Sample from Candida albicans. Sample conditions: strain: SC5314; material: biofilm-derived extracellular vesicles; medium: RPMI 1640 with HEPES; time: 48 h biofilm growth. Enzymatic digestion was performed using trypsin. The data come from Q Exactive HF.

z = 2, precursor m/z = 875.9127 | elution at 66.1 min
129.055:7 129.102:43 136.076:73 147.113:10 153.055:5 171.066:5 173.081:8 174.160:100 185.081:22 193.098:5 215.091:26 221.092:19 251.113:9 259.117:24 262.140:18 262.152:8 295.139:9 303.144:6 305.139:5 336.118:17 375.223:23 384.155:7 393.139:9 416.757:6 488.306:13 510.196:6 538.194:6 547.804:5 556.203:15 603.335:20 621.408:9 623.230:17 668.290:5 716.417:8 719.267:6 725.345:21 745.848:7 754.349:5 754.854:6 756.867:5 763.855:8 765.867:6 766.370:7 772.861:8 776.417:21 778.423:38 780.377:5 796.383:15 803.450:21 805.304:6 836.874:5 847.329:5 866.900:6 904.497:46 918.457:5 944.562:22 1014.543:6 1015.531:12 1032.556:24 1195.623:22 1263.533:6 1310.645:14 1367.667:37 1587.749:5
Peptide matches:
- YGYGDYQTSIDILDK: confident
Mods: none; Molecular formula: C79H115N17O28; Precursor mass error: +0.6 ppm; Bond coverage: 14 of 14; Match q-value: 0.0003; From protein: L-iditol 2-dehydrogenase (XYL2, A0A1D8PUB4); Location: 298-312; Organism: Candida albicans; Observed mass: 1749.811 Da
Labelled peaks:
| m/z | ion |
|---|---|
| 129.102 | y1-H2O |
| 136.076 | immonium Y |
| 147.113 | y1 |
| 193.098 | a2 |
| 221.092 | b2 |
| 262.140 | y2 |
| 336.118 | internal YGD |
| 375.223 | y3 |
| 384.155 | b3 |
| 393.139 | internal GYGD |
| 488.306 | y4 |
| 538.194 | b5-H2O |
| 556.203 | b5 |
| 603.335 | y5 |
| 716.417 | y6 |
| 719.267 | b6 |
| 756.867 | y13-H2O 2+ |
| 765.867 | y13 2+ |
| 766.370 | y13 2+ isotope |
| 803.450 | y7 |
| 847.329 | b7 |
| 866.900 | precursor-H2O 2+ |
| 904.497 | y8 |
| 1014.543 | y9-H2O |
| 1015.531 | y9-NH3 |
| 1032.556 | y9 |
| 1195.623 | y10 |
| 1310.645 | y11 |
| 1367.667 | y12 |
| 1587.749 | y14 |